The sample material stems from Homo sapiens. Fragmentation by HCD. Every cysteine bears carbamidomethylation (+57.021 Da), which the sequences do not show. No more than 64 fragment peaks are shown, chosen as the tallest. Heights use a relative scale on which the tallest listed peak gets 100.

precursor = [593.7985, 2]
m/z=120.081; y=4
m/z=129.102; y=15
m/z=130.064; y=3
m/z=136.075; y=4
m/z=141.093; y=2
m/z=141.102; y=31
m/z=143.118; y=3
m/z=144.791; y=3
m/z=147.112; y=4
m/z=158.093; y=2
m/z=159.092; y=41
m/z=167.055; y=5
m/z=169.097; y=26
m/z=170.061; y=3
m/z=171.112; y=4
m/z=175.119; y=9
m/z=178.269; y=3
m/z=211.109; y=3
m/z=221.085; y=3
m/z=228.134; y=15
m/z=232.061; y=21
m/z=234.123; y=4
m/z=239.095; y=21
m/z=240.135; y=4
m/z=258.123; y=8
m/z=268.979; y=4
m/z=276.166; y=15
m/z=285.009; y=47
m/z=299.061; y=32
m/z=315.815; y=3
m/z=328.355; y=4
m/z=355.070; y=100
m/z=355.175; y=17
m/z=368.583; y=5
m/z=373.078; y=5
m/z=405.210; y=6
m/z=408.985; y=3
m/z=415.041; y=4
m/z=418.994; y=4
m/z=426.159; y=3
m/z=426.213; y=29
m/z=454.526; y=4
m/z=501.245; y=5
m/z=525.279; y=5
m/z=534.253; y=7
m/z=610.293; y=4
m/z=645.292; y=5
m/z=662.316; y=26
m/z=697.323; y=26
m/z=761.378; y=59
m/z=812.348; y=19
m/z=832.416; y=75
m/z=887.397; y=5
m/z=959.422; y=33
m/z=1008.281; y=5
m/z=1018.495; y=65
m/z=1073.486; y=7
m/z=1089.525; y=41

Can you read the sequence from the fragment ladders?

At charge 2+, a precursor m/z of 593.7985 gives a neutral mass of 1185.582 Da.

Take water plus a proton (19.018) as the start and read the y series from the C-terminus:
y1 175.119: +156.101 = R
y2 276.166: +101.047 = T
y3 405.210: +129.044 = E
y4 534.253: +129.043 = E
y5 662.316: +128.063 = Q
y6 761.378: +99.062 = V
y7 832.416: +71.038 = A
y8 1018.495: +186.079 = W
y9 1089.525: +71.030 = A
Final y -> MH+: 97.06 = P

b series (read from the N-terminus; start 1.007, a proton):
b2 169.097: +168.090 = a gap that may be A + P (this step gives no order)
b3 355.175: +186.078 = W
b4 426.213: +71.038 = A
b5 525.279: +99.066 = V

The peptide matched here is PAWAVQEETR; its mass is calculated as 1185.578 Da.

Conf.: 99%
Fragment annotation:
ion	m/z
a2+	141.102
int AV-CO	143.118
y1-NH3+	158.093
W immonium	159.092
b2+	169.097
int AV	171.112
y1+	175.119
int VQ	228.134
int AW	258.123
y2+	276.166
b3+	355.175
y3+	405.210
b4+	426.213
b5+	525.279
y4+	534.253
y5+	662.316
y6+	761.378
y7+	832.416
y8+	1018.495
y9+	1089.525